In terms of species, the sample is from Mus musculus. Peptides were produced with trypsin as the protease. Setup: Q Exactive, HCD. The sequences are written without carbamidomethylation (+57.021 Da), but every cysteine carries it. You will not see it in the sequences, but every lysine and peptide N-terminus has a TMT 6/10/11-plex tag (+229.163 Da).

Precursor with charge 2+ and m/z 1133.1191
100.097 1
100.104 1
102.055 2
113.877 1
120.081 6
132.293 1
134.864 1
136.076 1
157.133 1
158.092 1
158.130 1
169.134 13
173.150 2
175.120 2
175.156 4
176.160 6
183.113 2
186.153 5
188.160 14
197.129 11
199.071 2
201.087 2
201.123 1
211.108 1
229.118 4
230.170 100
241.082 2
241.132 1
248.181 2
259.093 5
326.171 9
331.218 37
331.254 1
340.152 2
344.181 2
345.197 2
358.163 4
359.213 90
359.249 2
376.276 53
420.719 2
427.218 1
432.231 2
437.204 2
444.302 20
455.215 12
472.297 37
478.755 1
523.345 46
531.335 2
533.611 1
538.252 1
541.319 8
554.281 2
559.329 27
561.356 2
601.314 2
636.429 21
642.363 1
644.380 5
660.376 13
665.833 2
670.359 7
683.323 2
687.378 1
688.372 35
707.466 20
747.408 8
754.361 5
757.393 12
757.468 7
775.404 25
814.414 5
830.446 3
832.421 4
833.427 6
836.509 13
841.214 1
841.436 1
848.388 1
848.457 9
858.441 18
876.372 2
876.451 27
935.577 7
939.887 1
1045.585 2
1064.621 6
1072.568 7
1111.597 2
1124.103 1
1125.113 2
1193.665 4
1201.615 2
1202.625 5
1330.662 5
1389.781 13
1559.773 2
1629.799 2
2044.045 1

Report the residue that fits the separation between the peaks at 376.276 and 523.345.
Gap of 147.069 observed, consistent with residue mass 147.068 for phenylalanine (F).

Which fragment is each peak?
102.055  imm. E
120.081  imm. F
169.134  int(PV-CO)
183.113  int(IS-H2O)
197.129  int(PV)
201.087  int(EA)
201.123  int(IS)
211.108  int(VE-H2O)
229.118  int(VE)
230.170  whole tag
241.082  int(EE-H2O)
259.093  int(EE)
326.171  int(PVE)
331.218  a1
340.152  int(VEE-H2O)
358.163  int(VEE)
359.213  b1
359.249  y1-NH3
376.276  y1
427.218  int(TPVE)
444.302  a2
455.215  int(PVEE)
472.297  b2
523.345  y2
531.335  a3
541.319  b3-H2O
554.281  int(PVEEV)
559.329  b3
636.429  y3
660.376  a4
670.359  b4-H2O
683.323  int(PVEEVE)
688.372  b4
707.466  y4
747.408  a5
757.393  b5-H2O
775.404  b5
836.509  y5
848.457  a6
858.441  b6-H2O
876.451  b6
935.577  y6
1064.621  y7
1072.568  b8
1124.103  precursor-H2O++
1193.665  y8
1201.615  b9
1330.662  b10
1389.781  y10
1629.799  b13

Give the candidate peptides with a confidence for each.
EISESTPVEEVEALFK - near certain

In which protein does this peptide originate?
La-related protein 4B (Larp4b, Q6A0A2), residues 244 to 259.